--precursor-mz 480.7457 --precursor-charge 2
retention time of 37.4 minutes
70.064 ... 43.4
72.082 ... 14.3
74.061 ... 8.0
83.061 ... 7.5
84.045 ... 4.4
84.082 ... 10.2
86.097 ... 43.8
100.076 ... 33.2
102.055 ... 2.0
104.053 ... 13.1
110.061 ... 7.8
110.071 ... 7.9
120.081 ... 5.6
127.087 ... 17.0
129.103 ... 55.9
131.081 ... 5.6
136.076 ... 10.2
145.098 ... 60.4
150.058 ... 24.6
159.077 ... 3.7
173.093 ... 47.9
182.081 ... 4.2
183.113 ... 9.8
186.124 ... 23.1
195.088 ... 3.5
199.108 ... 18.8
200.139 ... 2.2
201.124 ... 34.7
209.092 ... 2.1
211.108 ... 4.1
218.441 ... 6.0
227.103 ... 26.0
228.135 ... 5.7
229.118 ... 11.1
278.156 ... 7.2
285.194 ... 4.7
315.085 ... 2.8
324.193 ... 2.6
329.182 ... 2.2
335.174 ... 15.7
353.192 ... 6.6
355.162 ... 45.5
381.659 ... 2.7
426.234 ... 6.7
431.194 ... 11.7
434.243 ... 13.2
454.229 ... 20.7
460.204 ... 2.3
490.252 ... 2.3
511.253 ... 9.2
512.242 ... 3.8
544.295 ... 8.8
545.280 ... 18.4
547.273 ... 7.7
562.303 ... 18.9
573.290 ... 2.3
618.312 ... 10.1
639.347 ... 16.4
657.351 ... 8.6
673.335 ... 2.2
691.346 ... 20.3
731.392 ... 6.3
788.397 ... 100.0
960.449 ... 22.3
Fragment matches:
- 788.397: y7
- 145.098: a2
- 173.093: b2
- 355.162: internal-PEQ
- 70.064: immonium P
- 227.103: internal-PE
- 150.058: y1
- 186.124: internal-GK
- 454.229: internal-PEQV
- 691.346: y6
- 562.303: y5
- 199.108: internal-TP
- 545.280: y5-NH3
- 639.347: internal-PEQVGK
- 335.174: y3
- 72.082: immonium V
- 434.243: y4
- 104.053: immonium M
- 84.082: immonium K-NH3
- 511.253: internal-PEQVG
- 74.061: immonium T
- 278.156: y2
- 228.135: internal-QV
- 285.194: internal-VGK
- 84.045: immonium E-H2O
- 200.139: internal-QV-CO
- 673.335: y6-H2O
- 209.092: internal-PE-H2O
- 102.055: immonium E
Peptide candidates:
1. ATPEQVGKM (99%)
Modifications: none; Chemical formula: C40H69N11O14S; Precursor error: +2.3 ppm; Share of listed intensity explained: 61%; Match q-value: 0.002; Source protein: X-ray repair cross-complementing protein 6 (XRCC6, P12956); Protein positions: 454-462; Species: Homo sapiens; Observed mass: 959.477 Da; Order taken from the database: A1-T2

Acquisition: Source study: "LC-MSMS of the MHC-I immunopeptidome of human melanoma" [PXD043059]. Sample source (organism): Homo sapiens. Conditions of this sample: extract: MHC class I immunoprecipitated peptides. Keep in mind that nobody digested this sample with a protease before measuring it. The mass spectrometer was orbitrap.